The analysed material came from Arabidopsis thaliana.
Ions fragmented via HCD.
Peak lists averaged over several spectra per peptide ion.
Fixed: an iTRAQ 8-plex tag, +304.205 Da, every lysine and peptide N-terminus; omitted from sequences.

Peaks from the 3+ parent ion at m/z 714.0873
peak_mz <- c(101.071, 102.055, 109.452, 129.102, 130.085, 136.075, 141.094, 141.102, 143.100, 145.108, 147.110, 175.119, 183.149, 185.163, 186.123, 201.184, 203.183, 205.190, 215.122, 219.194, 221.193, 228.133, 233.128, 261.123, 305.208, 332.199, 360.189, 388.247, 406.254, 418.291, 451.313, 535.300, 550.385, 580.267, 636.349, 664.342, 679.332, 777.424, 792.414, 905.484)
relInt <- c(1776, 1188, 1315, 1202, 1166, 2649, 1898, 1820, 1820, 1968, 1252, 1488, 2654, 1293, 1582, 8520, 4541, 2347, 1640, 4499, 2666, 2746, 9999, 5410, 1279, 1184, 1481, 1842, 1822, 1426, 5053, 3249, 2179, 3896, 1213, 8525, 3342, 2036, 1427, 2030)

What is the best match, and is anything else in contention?
TEELQPYVLNVVK (prob. 0.99)

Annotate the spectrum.
y1 at 451.313, y2 at 550.385, b1 at 406.254, b2 at 535.300, b3 at 664.342, b4 at 777.424, b5 at 905.484, a3 at 636.349, internal PYV at 360.189, imm. Q at 101.071, imm. E at 102.055, imm. Y at 136.075, whole tag at 305.208